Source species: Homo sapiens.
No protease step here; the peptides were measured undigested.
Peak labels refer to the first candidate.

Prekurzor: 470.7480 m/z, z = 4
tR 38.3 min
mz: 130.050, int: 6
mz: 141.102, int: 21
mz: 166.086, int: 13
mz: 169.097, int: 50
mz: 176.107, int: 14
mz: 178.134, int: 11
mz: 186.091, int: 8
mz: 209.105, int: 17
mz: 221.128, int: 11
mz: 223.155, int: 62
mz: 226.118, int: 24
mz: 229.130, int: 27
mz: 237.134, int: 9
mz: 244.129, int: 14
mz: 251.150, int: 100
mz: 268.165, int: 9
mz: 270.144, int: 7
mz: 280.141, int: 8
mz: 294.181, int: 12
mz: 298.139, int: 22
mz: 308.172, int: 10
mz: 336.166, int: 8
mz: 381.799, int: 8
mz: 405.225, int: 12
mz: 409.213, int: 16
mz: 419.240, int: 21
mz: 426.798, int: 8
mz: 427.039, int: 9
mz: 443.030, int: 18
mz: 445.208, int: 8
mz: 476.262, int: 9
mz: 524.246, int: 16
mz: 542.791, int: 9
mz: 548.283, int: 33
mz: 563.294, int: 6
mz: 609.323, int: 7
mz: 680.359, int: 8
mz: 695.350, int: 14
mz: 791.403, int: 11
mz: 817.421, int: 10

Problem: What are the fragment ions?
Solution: 166.09 y1 +F, 294.18 y2 +K, 609.32 y5 +SLD, 680.36 y6 +A, 817.42 y7 +H, 542.79 y10(2+) +PAV, 251.15 b2 +HL, 419.24 b4 +PA, 548.28 b5 +E, 695.35 b6 +F, 223.16 a2, 141.10 internal PA-28, 169.10 internal PA, 237.13 internal VH, 244.13 internal DK, 268.17 internal PAV, 270.14 internal TPA, 298.14 internal PAE, 308.17 internal AVH, 405.23 internal PAVH, 445.21 internal PAEF, 476.26 internal PAVHA, 563.29 internal PAVHAS

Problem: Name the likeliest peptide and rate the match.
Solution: HLPAEFTPAVHASLDKF
Estimated probability: 99%

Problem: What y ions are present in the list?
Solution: y1, y2, y5, y6, y7 and y10.

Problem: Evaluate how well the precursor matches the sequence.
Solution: m/z calculated: 470.7480. Resulting error: 0.0 ppm.

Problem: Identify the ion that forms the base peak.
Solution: That's b2 at m/z 251.150, in other words the first 2 residues (HL), charge 1+.

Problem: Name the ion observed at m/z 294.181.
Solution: What appears at m/z 294.181 is y2, namely the last 2 residues (KF), charge 1+.